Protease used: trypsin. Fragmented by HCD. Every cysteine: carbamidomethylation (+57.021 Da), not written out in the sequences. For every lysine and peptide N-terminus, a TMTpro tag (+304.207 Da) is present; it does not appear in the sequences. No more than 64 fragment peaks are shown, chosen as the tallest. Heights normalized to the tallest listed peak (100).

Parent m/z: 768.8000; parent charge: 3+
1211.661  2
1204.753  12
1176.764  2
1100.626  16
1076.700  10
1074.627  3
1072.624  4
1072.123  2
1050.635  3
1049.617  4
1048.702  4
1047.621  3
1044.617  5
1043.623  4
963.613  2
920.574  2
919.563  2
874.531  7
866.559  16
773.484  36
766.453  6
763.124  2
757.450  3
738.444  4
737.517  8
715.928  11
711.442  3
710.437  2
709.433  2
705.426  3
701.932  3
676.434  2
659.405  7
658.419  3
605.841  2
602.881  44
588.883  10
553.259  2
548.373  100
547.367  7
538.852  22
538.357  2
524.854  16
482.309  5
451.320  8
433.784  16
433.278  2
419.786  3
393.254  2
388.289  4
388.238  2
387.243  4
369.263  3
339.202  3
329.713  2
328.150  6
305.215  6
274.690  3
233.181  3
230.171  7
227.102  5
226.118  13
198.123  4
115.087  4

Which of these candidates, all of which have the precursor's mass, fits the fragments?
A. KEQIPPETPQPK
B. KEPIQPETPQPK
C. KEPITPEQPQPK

KEPIQPETPQPK, labeled B.

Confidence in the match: 99%
Peak annotations: 451.320 (y1) | 548.373 (y2) | 274.690 (y2^2) | 676.434 (y3) | 773.484 (y4) | 387.243 (y4^2) | 874.531 (y5) | 1100.626 (y7) | 737.517 (b1) | 369.263 (b1^2) | 866.559 (b2) | 433.784 (b2^2) | 963.613 (b3) | 482.309 (b3^2) | 1076.700 (b4) | 538.852 (b4^2) | 1204.753 (b5) | 602.881 (b5^2) | 715.928 (b7^2) | 766.453 (b8^2) | 658.419 (y3-18) | 659.405 (y3-17) | 1211.661 (y8-17) | 605.841 (y8-18^2) | 757.450 (b8-18^2) | 1048.702 (a4) | 1176.764 (a5) | 763.124 (p-17^3) | 198.123 (internal QP-28) | 226.118 (internal QP) | 227.102 (internal EP) | 328.150 (internal PET) | 339.202 (internal PIQ) | 553.259 (internal PETPQ) | 305.215 (tag ion)